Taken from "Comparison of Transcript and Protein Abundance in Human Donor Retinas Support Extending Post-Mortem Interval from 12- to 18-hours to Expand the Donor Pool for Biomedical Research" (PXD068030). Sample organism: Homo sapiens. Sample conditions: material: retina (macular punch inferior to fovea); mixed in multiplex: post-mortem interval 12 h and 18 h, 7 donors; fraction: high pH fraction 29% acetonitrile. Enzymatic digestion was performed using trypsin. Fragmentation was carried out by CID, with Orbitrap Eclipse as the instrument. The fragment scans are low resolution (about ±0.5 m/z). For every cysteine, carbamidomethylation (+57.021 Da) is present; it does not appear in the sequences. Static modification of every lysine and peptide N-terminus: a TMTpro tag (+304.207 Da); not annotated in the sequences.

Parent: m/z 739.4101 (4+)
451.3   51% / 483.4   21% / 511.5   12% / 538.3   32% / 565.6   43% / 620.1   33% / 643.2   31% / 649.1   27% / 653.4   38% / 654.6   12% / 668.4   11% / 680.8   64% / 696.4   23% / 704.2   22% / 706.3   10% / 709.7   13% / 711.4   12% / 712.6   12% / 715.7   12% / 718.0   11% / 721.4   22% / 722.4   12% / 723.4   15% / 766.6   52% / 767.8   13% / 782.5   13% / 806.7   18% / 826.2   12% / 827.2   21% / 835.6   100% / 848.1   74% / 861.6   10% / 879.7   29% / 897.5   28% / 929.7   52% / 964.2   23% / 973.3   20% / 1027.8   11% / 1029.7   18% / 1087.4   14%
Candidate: DLKPENLLYYSLDEDSK (confidence 99%)
PTMs: only the fixed ones
Calculated mass: 2953.6106 Da
Mass error: +0.2 ppm
Matched intensity: 43%
Fragment matches:
451.3 → y1
538.3 → y2
653.4 → y3
782.5 → y4
897.5 → y5
483.4 → b3^2
766.6 → b8^2
848.1 → b9^2
929.7 → b10^2
973.3 → b11^2
1029.7 → b12^2
1087.4 → b13^2
964.2 → b11-H2O^2
654.6 → y3 13C